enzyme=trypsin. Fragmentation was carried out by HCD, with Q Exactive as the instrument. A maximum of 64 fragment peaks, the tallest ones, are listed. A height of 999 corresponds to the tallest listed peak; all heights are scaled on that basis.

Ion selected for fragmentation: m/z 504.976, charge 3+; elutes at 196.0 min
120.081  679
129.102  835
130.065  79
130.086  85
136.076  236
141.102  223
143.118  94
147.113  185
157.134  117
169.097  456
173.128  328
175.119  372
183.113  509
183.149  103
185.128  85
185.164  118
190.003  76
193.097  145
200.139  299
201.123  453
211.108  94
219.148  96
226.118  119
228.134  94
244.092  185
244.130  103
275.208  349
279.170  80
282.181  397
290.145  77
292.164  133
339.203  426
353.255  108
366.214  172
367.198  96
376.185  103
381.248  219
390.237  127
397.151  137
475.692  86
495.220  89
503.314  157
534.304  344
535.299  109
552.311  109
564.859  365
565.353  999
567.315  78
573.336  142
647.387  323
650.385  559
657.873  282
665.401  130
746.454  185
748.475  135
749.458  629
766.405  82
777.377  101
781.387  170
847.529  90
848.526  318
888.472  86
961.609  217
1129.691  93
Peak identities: 147.113 y1+; 275.208 y2+; 390.237 y3+; 503.314 y4+; 650.385 y5+; 749.458 y6+; 848.526 y7+; 961.609 y8+; 1129.691 y10+; 565.353 y10++; 228.134 b2+; 552.311 b6+; 665.401 b7+; 129.102 y1-H2O+; 130.086 y1-NH3+; 211.108 b2-NH3+; 366.214 b4-H2O+; 367.198 b4-NH3+; 534.304 b6-H2O+; 647.387 b7-H2O+; 746.454 b8-H2O+; 200.139 a2+; 141.102 internal PA-CO; 157.134 internal AL-CO; 169.097 internal PA; 185.128 internal AL; 244.130 internal N[Deamidated]K; 282.181 internal PAL; 376.185 internal FLN[Deamidated]; 381.248 internal VPAL; 120.081 immonium F
Potential peptides:
1. QVGVPALVVFLN[Deamidated]KK: 0.99
Calculated mass: 1511.9076 Da
Intensity explained: 61%
Bonds covered: 10 of 13
Measured neutral mass: 1511.906 Da
Order not shown by the fragments: Q1-V2, G3-V4, P5-A6